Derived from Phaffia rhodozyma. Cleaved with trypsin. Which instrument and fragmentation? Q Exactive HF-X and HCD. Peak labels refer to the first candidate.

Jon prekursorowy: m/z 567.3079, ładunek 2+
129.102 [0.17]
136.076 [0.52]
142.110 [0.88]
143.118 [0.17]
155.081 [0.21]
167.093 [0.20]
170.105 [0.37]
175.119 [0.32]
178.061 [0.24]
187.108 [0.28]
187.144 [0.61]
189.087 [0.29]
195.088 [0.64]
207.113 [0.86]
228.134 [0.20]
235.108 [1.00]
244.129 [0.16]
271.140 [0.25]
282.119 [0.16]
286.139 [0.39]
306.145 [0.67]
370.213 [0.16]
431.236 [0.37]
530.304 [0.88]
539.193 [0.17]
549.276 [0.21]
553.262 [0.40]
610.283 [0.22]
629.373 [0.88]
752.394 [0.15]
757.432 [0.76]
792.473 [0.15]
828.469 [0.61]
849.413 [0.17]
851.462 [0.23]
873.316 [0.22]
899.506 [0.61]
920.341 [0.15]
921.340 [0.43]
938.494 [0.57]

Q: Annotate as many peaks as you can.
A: 175.119 = y1, 431.236 = y4, 530.304 = y5, 629.373 = y6, 757.432 = y7, 828.469 = y8, 899.506 = y9, 235.108 = b2, 306.145 = b3, 207.113 = a2, 228.134 = internal-QV, 271.140 = internal-AAQ, 136.076 = imm Y

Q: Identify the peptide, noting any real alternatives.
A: AYAAQVVANAR, probability 99%

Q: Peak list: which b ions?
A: b2 and b3.